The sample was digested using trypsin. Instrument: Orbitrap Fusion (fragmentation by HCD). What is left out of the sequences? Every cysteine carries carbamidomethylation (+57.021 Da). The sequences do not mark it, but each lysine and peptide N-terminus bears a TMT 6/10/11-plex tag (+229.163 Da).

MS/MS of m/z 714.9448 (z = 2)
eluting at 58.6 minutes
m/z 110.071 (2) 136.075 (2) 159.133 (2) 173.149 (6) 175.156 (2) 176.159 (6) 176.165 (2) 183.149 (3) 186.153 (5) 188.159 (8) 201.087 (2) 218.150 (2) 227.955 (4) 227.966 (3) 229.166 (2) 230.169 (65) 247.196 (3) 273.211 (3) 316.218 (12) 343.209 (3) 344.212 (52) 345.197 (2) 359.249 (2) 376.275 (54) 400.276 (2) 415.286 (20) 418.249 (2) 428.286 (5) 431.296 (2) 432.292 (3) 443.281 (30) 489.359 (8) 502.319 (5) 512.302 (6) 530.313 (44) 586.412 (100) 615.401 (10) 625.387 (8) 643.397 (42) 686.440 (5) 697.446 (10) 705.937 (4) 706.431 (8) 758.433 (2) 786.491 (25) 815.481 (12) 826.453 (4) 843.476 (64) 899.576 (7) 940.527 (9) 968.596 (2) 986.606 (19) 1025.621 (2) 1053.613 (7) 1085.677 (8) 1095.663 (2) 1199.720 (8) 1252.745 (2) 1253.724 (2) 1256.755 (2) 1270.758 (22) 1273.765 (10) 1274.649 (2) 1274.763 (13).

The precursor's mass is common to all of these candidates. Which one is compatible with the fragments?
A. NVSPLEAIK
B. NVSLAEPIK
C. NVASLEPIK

It's B: NVSLAEPIK. Compare the matched b and y ions: 10 for A, 14 for B and 10 for C.

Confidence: 99%
Explained peaks: 586.412: y3; 230.169: cleaved tag; 843.476: b6; 376.275: y1; 344.212: b1; 530.313: b3; 643.397: b4; 443.281: b2; 786.491: y5; 415.286: a2; 986.606: y7; 316.218: a1; 815.481: a6; 697.446: y4-H2O; 615.401: a4; 940.527: b7; 1085.677: y8; 706.431: p-NH3++; 625.387: b4-H2O; 489.359: y2; 1053.613: b8; 899.576: y6; 512.302: b3-H2O; 502.319: a3; 705.937: p-H2O++; 826.453: b6-NH3; 359.249: y1-NH3; 1025.621: a8; 201.087: internal AE; 968.596: y7-H2O